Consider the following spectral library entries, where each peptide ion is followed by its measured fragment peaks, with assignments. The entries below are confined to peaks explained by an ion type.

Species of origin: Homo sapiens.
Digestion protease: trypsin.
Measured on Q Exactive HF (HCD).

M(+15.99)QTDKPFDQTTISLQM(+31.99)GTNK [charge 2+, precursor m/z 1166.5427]
(212.103, 9) <b2-CH4SO>
(244.129, 7) <y2-NH3>
(259.074, 5) <b2-NH3>
(261.156, 10) <y2>
(276.102, 29) <b2>
(313.151, 5) <b3-CH4SO>
(345.179, 13) <y3-NH3>
(377.151, 13) <b3>
(419.224, 14) <y4>
(492.175, 24) <b4>
(556.273, 6) <b5-CH4SO>
(582.256, 23) <y5>
(589.263, 5) <internal-PFDQT>
(602.258, 7) <b5-H2O>
(620.271, 15) <b5>
(693.289, 14) <y6-NH3>
(710.316, 20) <y6>
(823.398, 15) <y7>
(864.387, 5) <b7>
(892.409, 4) <y8-H2O>
(893.404, 5) <y8-NH3>
(910.430, 71) <y8>
(915.422, 14) <b8-CH4SO>
(920.962, 18) <y16²⁺>
(979.422, 20) <b8>
(1020.492, 8) <y18-NH3²⁺>
(1023.515, 14) <y9>
(1028.990, 7) <y18²⁺>
(1029.497, 12) <y18²⁺ isotope>
(1107.489, 5) <b9>
(1124.568, 17) <y10>
(1125.562, 17) <y10 isotope>
(1134.551, 80) <p-CH4SO²⁺>
(1157.555, 19) <p-H2O²⁺>
(1158.044, 30) <p-NH3²⁺>
(1225.613, 19) <y11>
(1336.650, 10) <y12-NH3>
(1353.666, 31) <y12>
(1358.659, 8) <b12-CH4SO>
(1405.638, 4) <b12-NH3>
(1422.657, 15) <b12>
(1468.709, 13) <y13>
(1615.769, 7) <y14>
(1622.771, 6) <b14>
(1694.813, 8) <y15-H2O>
(1695.801, 12) <y15-NH3>
(1712.823, 100) <y15>
(1840.923, 10) <y16>
(1955.929, 5) <y17>
(2056.976, 4) <y18>
Posterior probability: 90%

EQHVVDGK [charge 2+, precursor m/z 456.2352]
(72.081, 20) <imm. V>
(84.045, 7) <imm. E-H2O>
(84.081, 42) <imm. K-NH3>
(101.071, 6) <imm. Q>
(101.108, 4) <imm. K>
(102.055, 8) <a1>
(110.072, 19) <imm. H>
(129.102, 100) <y1-H2O>
(130.086, 13) <y1-NH3>
(147.113, 22) <y1>
(186.123, 5) <y2-H2O>
(204.135, 26) <y2>
(240.098, 3) <b2-H2O>
(241.083, 3) <b2-NH3>
(258.109, 2) <b2>
(319.161, 5) <y3>
(327.683, 6) <y6²⁺>
(377.157, 10) <b3-H2O>
(383.201, 2) <y7-NH3²⁺>
(395.169, 6) <b3>
(418.229, 8) <y4>
(447.232, 12) <p-H2O²⁺>
(451.232, 5) <internal-HVVD>
(476.228, 6) <b4-H2O>
(494.233, 2) <b4>
(517.300, 6) <y5>
(575.292, 2) <b5-H2O>
(654.357, 8) <y6>
(690.317, 5) <b6-H2O>
Posterior probability: 99%